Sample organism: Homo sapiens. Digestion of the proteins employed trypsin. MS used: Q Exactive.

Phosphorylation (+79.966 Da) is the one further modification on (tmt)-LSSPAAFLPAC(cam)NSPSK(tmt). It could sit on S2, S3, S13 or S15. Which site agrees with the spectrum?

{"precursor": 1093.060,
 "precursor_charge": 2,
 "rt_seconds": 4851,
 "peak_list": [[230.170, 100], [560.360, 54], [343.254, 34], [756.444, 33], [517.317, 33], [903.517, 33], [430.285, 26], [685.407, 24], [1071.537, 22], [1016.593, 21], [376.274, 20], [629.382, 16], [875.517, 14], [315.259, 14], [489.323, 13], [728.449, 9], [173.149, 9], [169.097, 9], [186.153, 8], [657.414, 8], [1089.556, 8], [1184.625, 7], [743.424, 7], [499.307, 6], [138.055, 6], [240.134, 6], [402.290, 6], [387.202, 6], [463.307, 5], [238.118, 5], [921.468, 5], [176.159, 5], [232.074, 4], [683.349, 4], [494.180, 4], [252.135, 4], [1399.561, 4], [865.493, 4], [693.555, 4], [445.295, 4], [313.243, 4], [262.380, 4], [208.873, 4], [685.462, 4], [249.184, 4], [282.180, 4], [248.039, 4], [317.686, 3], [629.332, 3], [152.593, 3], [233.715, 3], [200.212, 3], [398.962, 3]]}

The site is S13, and the peptide is written (tmt)-LSSPAAFLPAC(cam)NS(ph)PSK(tmt). On the basis of y2 at 463.307 and y3 at 560.360, the site that fits is S13, not S15. The modification must be on S13, not on S3, to fit b3 at 517.317, b6 at 756.444 and b7 at 903.517. Fits S13, not S2: b3 at 517.317, b6 at 756.444 and b7 at 903.517.

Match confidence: 99%
Marked peaks: 230.170 -> whole tag, 560.360 -> y3, 343.254 -> b1, 756.444 -> b6, 517.317 -> b3, 903.517 -> b7, 430.285 -> b2, 685.407 -> b5, 1071.537 -> y8-H3PO4, 1016.593 -> b8, 376.274 -> y1, 629.382 -> y4-H3PO4, 875.517 -> a7, 315.259 -> a1, 489.323 -> a3, 728.449 -> a6, 169.097 -> internal PA, 657.414 -> a5, 1184.625 -> y9-H3PO4, 743.424 -> y5-H3PO4, 499.307 -> b3-H2O, 240.134 -> internal PAA, 402.290 -> a2, 387.202 -> internal PAAF, 463.307 -> y2, 232.074 -> internal AC(cam), 445.295 -> y2-H2O, 282.180 -> internal LPA